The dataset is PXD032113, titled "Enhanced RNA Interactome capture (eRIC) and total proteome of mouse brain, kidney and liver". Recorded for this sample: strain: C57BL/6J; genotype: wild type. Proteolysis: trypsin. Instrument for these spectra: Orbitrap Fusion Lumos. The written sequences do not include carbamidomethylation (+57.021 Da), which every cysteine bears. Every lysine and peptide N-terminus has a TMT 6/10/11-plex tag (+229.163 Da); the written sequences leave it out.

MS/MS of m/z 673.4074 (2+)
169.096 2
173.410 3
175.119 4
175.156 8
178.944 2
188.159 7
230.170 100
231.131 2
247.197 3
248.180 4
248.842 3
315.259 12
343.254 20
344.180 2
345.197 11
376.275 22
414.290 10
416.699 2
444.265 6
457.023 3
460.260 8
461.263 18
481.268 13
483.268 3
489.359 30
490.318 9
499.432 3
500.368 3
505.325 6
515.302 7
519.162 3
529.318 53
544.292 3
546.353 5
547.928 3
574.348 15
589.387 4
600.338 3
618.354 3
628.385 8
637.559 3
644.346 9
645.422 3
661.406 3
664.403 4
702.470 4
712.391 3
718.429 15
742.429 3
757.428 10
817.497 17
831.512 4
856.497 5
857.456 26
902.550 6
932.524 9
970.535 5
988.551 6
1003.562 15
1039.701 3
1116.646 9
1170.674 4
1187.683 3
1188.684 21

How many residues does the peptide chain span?
Peptide length = 9 residues.

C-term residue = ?
Lysine, K.

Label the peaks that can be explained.
- y1 +K, 376.28
- y2 +L, 489.36
- y4 +GD, 661.41
- y5 +G, 718.43
- y6 +V, 817.50
- y7 +D, 932.52
- y8 +A, 1003.56
- b1 +L, 343.25
- b2 +A, 414.29
- b3 +D, 529.32
- b4 +V, 628.39
- b6 +GG, 742.43
- b7 +D, 857.46
- b8 +L, 970.54
- a1, 315.26
- p-H2O^2, 664.40
- whole tag, 230.17

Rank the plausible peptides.
1. LADVGGDLK - confident, 99%

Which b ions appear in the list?
b1, b2, b3, b4, b6, b7 and b8.